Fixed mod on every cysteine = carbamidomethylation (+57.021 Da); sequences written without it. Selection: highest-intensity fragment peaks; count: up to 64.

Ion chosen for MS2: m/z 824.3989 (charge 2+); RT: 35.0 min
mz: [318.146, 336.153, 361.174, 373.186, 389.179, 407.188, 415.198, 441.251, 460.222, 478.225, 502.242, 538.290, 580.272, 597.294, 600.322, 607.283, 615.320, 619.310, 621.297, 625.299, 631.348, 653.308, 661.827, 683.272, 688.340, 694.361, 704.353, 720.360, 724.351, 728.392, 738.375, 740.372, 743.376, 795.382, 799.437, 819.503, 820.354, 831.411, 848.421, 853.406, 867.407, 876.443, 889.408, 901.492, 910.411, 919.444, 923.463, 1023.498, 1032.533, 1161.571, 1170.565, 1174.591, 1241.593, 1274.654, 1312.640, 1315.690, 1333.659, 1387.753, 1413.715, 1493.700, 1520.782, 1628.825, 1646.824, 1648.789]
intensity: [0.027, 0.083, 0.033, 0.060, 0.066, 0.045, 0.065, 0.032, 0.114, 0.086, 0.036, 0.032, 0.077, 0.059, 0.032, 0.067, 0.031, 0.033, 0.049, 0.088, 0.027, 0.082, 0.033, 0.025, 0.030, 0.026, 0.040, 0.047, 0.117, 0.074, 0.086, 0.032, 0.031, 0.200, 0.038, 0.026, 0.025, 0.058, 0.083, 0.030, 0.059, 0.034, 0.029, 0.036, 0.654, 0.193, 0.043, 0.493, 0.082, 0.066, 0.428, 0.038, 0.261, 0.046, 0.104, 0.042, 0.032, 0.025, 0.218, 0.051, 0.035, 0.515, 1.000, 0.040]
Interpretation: AYTAAFLDAADDIYK (0.99)
Precursor error: +0.3 ppm | Bonds covered: 10 of 14 | From protein: Beta-glucuronidase C-terminal domain-containing protein (PDIGIT_LOCUS15409, A0A9W4UUQ1) | Position in protein: 204-218 | Species: Periconia digitata | Measured neutral mass: 1646.783 Da
What each peak is: 910.411 is y8 | 1023.498 is y9 | 1170.565 is y10 | 1241.593 is y11 | 1413.715 is y13 | 795.382 is y7 | 724.351 is y6 | 460.222 is b5-H2O | 1312.640 is y12 | 625.299 is b6 | 738.375 is b7 | 478.225 is b5 | 336.153 is b3 | 653.308 is y5 | 607.283 is b6-H2O | 389.179 is b4-H2O | 621.297 is y11 2+ | 720.360 is b7-H2O | 407.188 is b4 | 538.290 is y4 | 853.406 is b8 | 318.146 is b3-H2O

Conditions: Species: Periconia digitata. The proteins had been digested by trypsin. Instrument of acquisition: timsTOF Pro.